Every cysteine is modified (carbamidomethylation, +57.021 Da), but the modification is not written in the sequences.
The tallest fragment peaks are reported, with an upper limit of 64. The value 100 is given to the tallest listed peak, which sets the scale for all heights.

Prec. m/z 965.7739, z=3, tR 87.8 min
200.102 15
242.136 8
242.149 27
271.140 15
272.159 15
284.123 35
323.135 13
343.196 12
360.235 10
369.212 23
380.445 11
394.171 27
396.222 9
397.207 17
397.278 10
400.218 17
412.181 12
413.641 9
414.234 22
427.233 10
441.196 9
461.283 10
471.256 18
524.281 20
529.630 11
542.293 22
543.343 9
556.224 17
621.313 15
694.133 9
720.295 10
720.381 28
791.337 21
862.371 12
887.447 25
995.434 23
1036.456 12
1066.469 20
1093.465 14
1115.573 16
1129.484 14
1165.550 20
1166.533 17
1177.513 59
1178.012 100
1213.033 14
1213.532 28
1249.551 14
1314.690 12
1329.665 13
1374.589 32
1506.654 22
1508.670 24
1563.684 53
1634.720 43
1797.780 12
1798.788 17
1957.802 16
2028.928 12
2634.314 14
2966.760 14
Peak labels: 360.235 (y3), 461.283 (y4), 621.313 (y5), 720.381 (y6), 995.434 (y8), 1066.469 (y9), 1165.550 (y10), 1506.654 (y13), 1563.684 (y14), 1634.720 (y15), 1797.780 (y16), 1957.802 (y17), 1093.465 (y19^2), 1177.513 (y21^2), 1213.033 (y22^2), 272.159 (b3), 400.218 (b4), 471.256 (b5), 542.293 (b6), 524.281 (b6-18), 271.140 (int. QAA), 284.123 (int. PAD), 397.207 (int. PADL), 441.196 (int. PEDV), 720.295 (int. PADLCY), 1178.012 (y21^2 M+1), 1213.532 (y22^2 M+1), 1798.788 (y16 M+1)
Top hit: TGLQAAPADLCYAGPEDVACDVCTGRK
Confidence: high
Chemical formula: C119H191N35O43S3
Cleavages seen: 17 of 26
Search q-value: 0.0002
Measured neutral mass: 2894.300 Da

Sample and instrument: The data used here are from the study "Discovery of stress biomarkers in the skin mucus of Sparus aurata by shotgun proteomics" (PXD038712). The analysed material came from Sparus aurata. Conditions of this sample: material: skin mucus; treatment: hypoxia. The protease used was trypsin. Instrument used: Q Exactive.